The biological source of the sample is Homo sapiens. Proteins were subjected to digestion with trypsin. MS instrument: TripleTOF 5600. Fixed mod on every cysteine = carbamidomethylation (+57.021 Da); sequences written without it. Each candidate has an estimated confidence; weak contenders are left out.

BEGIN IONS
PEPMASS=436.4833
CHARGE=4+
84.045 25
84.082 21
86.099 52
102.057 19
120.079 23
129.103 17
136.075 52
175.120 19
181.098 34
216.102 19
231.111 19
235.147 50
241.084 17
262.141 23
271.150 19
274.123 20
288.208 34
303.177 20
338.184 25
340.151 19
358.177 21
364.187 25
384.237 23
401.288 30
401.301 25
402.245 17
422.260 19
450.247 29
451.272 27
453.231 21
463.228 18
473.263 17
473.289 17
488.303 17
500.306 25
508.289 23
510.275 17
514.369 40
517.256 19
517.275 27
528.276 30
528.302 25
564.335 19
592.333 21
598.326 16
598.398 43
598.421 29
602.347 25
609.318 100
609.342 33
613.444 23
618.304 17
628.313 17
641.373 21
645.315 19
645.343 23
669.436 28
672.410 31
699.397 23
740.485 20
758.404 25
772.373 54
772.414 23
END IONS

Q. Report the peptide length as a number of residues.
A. Length: 15 residues.

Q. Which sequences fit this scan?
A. RNLGSINTELQDVQR
Match probability: 99%

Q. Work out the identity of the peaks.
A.
175.12 y(1)
303.18 y(2)
402.25 y(3)
517.28 y(4)
645.34 y(5)
758.40 y(6)
271.15 b(2)
384.24 b(3)
641.37 b(6)
628.31 y(5)-NH3
510.28 b(5)-H2O
84.05 E-H2O immonium
86.10 L/I immonium

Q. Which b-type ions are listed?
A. b2, b3 and b6.

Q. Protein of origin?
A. Vesicle-trafficking protein SEC22b (SEC22B, O75396), residues 133 to 147.

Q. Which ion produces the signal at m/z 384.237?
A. The identity of the m/z 384.237 peak is b(3): the first 3 residues (RNL), charge 1+.

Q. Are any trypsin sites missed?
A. Yes, 1; the enzyme did not cut after R1.